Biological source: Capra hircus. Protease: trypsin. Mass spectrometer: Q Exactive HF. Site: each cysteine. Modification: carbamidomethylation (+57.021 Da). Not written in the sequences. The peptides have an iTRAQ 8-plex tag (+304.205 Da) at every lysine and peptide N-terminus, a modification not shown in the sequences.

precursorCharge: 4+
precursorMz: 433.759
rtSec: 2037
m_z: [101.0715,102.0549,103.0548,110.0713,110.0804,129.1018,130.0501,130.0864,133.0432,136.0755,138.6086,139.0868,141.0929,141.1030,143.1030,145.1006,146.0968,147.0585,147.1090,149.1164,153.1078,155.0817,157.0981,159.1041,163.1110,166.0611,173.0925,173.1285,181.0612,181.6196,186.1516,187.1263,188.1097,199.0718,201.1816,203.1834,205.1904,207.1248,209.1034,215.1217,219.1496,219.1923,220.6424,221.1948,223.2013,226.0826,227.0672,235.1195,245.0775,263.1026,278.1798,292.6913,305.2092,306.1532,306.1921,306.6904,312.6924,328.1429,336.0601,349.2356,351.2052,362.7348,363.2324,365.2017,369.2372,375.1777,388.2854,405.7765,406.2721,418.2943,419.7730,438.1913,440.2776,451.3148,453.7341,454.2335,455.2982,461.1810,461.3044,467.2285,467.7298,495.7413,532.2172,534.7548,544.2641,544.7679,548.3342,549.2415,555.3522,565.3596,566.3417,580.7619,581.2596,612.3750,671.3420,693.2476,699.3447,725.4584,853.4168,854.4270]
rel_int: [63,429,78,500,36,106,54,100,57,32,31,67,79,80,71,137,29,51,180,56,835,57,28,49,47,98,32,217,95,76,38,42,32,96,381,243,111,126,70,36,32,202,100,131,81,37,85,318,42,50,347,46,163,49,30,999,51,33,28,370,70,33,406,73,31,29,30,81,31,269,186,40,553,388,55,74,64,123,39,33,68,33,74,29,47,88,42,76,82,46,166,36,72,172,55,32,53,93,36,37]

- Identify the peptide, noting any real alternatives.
  - IHGIIAEENK (prob. 99%)

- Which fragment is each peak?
  imm E = 102.0549, imm H = 110.0713, b2++ = 278.1798, whole tag = 305.2092, b3++ = 306.6904, b4++ = 363.2324, b1+ = 418.2943, b5++ = 419.7730, y1+ = 451.3148, b6++ = 455.2982, y2-NH3+ = 548.3342, b2+ = 555.3522, y2+ = 565.3596, b3+ = 612.3750, b4+ = 725.4584

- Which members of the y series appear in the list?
  y1 and y2.